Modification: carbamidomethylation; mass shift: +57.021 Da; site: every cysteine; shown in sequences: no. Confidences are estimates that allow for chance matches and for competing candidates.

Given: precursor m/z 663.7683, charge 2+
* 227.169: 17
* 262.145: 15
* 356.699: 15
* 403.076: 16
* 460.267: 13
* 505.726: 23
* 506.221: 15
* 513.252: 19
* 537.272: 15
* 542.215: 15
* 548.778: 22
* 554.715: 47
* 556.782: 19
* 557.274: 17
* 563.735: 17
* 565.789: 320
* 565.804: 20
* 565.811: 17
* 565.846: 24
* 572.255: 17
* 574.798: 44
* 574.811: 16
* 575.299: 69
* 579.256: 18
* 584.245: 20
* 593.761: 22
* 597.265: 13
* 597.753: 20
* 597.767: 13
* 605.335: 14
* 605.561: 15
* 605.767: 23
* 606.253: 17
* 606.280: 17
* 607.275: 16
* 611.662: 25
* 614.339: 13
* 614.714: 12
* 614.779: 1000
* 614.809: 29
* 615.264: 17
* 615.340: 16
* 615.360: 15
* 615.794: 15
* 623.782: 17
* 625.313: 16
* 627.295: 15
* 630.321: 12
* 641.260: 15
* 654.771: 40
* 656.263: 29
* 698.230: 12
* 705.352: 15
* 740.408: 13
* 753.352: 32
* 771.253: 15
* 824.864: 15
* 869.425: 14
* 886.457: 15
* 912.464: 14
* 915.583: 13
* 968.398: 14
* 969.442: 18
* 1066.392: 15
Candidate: AFS(+79.97)RGGSLES(+79.97)R, high, 85% / AFS(+79.97)RGGS(+79.97)LESR, very low, 15%
Mods: phosphorylation on S3 and phosphorylation on S10
Monoisotopic mass: 1325.5166 Da
Bond coverage: 4 of 10
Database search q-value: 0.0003
Protein match: Proline and serine-rich protein 2 (PROSER2, Q86WR7)
Residues whose order the peaks leave open: A1-F2, S3-R4, L8-R11
Matched peaks, taking the likeliest candidate:
- y9-H3PO4(2+), 505.726
- b4, 542.215
- y9(2+), 554.715
- y10-H3PO4(2+), 579.256
- y4, 584.245
- precursor-H3PO4(2+), 614.779
- y6-H3PO4, 630.321
- precursor-H2O(2+), 654.771
- b6, 656.263
- b9-NH3, 968.398

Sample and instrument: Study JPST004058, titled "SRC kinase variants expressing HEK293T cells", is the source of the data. The sample was prepared from Homo sapiens. Experimental condition: strain: HEK293T; material: cell lysate; extract: TiO2 phosphopeptide enrichment. Digest: trypsin.